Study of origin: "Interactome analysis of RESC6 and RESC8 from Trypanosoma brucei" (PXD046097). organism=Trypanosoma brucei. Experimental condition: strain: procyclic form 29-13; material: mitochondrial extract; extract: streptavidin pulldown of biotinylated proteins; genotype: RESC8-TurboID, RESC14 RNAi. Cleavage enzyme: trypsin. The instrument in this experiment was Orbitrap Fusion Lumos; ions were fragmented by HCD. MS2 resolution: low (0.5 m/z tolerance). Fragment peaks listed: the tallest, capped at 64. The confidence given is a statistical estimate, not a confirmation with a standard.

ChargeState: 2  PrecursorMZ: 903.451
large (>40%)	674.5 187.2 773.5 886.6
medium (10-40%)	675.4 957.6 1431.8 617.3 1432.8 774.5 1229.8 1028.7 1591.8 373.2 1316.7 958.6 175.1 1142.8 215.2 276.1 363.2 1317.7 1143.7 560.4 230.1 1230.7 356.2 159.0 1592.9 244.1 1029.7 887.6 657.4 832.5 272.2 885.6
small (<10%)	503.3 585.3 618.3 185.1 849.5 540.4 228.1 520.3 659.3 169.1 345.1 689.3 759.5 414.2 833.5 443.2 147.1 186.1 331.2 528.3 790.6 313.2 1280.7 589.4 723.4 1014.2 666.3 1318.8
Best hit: TLC[+57.0215]DSSNAALVGPFPTR - 99%
Mods: carbamidomethylation on C3; Formula: C77H124N22O26S; Calculated monoisotopic mass: 1804.8778 Da; Explained intensity: 71%; Bonds covered: 15 of 16; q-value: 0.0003; Protein: Adenosine transporter, putative (Tb09.160.5480, Q38EK0); Protein positions: 137-153; Observed mass: 1804.887 Da; Residues the ladder does not order: T1-L2
Annotation: y6 674.5; a2 187.2; y7 773.5; y8 886.6; y6 13C 675.4; y9 957.6; y14 1431.8; y5 617.3; y14 13C 1432.8; y7 13C 774.5; y12 1229.8; y10 1028.7; y15 1591.8; y3 373.2; y13 1316.7; y9 13C 958.6; y1 175.1; y11 1142.8; b2 215.2; y2 276.1; y13 13C 1317.7; y11 13C 1143.7; y12 13C 1230.7; y3-NH3 356.2; y15 13C 1592.9; y10 13C 1029.7; y8 13C 887.6; y6-NH3 657.4; y4-NH3 503.3; y5 13C 618.3; b8 849.5; y4 520.3